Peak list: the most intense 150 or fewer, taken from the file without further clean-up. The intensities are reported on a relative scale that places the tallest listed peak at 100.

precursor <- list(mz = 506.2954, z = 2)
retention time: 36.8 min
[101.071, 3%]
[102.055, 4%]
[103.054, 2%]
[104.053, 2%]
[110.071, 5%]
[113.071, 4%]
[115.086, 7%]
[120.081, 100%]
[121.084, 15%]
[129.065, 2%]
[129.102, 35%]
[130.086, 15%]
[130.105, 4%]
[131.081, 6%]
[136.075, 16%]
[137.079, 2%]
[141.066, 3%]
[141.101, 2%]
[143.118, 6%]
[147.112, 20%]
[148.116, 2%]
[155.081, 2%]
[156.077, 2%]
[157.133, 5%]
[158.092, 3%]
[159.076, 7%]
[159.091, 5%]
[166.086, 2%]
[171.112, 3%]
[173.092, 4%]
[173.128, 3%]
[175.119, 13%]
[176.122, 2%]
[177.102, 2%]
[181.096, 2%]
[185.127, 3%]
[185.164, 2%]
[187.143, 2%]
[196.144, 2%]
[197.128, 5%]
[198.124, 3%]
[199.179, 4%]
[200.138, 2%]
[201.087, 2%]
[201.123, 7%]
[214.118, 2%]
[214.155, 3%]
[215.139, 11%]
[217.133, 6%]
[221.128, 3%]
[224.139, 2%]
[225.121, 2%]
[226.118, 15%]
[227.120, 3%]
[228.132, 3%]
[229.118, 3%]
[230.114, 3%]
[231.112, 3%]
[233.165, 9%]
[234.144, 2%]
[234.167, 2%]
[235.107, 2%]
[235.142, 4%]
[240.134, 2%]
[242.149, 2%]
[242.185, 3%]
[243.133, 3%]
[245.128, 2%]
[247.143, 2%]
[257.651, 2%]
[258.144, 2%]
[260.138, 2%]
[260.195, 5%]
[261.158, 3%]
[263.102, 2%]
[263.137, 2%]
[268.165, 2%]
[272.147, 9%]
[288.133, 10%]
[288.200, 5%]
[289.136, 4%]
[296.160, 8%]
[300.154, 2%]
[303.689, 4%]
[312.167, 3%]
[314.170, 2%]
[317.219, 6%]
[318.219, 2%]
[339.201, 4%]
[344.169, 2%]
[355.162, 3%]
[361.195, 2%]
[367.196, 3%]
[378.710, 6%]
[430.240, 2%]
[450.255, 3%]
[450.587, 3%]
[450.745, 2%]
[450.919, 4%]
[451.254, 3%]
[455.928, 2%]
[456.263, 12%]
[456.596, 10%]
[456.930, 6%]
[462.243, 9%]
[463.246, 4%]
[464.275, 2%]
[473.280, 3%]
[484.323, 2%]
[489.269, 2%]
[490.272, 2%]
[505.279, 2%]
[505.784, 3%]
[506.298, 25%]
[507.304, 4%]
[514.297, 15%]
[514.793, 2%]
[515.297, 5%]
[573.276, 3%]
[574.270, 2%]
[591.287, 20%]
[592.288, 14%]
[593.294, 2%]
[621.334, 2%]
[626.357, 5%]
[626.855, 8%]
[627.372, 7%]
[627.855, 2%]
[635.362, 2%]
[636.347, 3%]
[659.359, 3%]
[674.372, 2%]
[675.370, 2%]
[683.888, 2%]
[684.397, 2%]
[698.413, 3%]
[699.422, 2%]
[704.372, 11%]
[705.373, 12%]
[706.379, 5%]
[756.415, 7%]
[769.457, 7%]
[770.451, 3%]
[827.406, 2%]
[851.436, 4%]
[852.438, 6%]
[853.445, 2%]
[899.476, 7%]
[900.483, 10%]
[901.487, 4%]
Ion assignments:
* 175.119 = y1 +R
* 288.200 = y2 +L
* 514.297 = y4 +PE
* 257.651 = y4^2
* 627.372 = y5 +L
* 698.413 = y6 +A
* 769.457 = y7 +A
* 243.133 = b2 +EL
* 314.170 = b3 +A
* 158.092 = y1-NH3
* 225.121 = b2-H2O
* 296.160 = b3-H2O
* 367.196 = b4-H2O
* 102.055 = a1
* 215.139 = a2
* 176.122 = y1 iso1
* 515.297 = y4 iso1
* 699.422 = y6 iso1
ID: ELAALPELR, 0.90
Modified residues: none
Formula: C45H78N12O14
Theoretical neutral mass: 1010.5760 Da
Share of listed intensity explained: 12%
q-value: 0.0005

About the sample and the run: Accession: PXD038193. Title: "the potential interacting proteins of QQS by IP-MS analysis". Sample origin: Arabidopsis thaliana. Sample details: material: anthers; time: flower stage 12-15; genotype: wild type; extract: anti-FLAG immunoprecipitation. Digestion protease: trypsin. The instrument in this experiment was LTQ; ions were fragmented by HCD.